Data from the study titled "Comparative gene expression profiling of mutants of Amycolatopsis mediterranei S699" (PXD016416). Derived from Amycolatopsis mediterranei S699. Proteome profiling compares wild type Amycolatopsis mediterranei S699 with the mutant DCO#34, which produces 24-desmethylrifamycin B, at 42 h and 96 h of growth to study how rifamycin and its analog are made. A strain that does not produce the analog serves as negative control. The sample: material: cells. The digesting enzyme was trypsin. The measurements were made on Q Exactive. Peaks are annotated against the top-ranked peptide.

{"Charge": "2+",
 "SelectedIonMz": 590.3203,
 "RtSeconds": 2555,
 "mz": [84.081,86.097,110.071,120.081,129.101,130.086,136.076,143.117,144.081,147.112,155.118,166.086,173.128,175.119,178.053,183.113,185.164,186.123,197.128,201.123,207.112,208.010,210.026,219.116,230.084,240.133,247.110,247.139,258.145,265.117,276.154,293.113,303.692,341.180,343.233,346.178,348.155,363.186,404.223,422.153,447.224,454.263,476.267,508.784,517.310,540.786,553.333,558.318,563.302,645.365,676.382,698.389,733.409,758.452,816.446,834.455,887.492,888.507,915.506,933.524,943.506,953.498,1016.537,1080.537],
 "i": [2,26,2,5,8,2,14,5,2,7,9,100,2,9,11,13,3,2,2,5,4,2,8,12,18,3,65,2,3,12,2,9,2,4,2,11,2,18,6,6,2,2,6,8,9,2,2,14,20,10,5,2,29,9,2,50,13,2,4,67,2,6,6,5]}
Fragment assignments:
147.112	y1 +K
276.154	y2 +E
363.186	y3 +S
476.267	y4 +I
563.302	y5 +S
676.382	y6 +I
733.409	y7 +G
834.455	y8 +T
933.524	y9 +V
540.786	y10 2+ +M[Oxidation]
247.110	b2 +VM[Oxidation]
346.178	b3 +V
447.224	b4 +T
129.101	y1-H2O
130.086	y1-NH3
258.145	y2-H2O
816.446	y8-H2O
915.506	y9-H2O
508.784	y10-CH4SO 2+
183.113	b2-CH4SO
553.333	b6-CH4SO
219.116	a2
558.318	precursor-CH4SO 2+
173.128	int. VT-CO
201.123	int. VT
348.155	int. M[Oxidation]VT
84.081	K-NH3 immonium
86.097	L/I immonium
Assignment: VM[Oxidation]VTGISISEK
Posterior probability: 0.99
Molecular formula: C50H90N12O18S
Calculated mass: 1178.6217 Da
Mass error: +3.7 ppm
Matched intensity: 56%
Protein: 27-O-demethylrifamycin SV methyltransferase (RAM_03320, G0FUS0)
Residues: 83-93
Organism: Amycolatopsis mediterranei
Termini: one end was not made by the enzyme